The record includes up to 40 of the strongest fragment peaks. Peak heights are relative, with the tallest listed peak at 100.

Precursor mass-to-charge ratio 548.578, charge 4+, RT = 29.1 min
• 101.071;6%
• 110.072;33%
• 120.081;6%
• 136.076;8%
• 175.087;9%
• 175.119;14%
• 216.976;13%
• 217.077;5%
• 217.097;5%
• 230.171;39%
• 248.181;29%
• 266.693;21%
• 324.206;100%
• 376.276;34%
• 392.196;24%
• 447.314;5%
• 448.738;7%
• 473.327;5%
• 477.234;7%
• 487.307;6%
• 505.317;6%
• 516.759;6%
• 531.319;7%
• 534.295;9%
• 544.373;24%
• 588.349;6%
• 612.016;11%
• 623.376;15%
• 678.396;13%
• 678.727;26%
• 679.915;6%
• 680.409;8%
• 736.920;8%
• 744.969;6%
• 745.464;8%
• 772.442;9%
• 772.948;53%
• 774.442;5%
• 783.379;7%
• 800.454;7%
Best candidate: [+229.1629]-TVK[+229.1629]NC[+57.0215]LALADDRK[+229.1629] (prob. 99%)
PTMs: a TMT 6/10/11-plex tag on the N-terminus, a TMT 6/10/11-plex tag on K3, carbamidomethylation on C5 and a TMT 6/10/11-plex tag on K13 | Formula: C86[13C]12H170N23[15N]3O27S | Theoretical neutral mass: 2190.2763 Da | Backbone bonds with an ion: 6 of 12 | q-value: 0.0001 | Protein: Core histone macro-H2A.1 (Macroh2a1, Q02874) | Position in protein: 289-301 | Taxon: Rattus norvegicus | Precursor neutral mass: 2190.283 Da | Stretches of unproven order: T1-C5, L6-A7, A9-D10
Interpreted peaks:
376.28 y1+
266.69 y2++
324.21 y3++
531.32 b5++
623.38 b7++
679.92 b8++
772.95 b10++
230.17 intact tag

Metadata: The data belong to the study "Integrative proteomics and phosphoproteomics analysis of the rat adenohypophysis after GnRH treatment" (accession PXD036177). Source species: Rattus norvegicus. Protease: trypsin. Instrument: Q Exactive HF, HCD.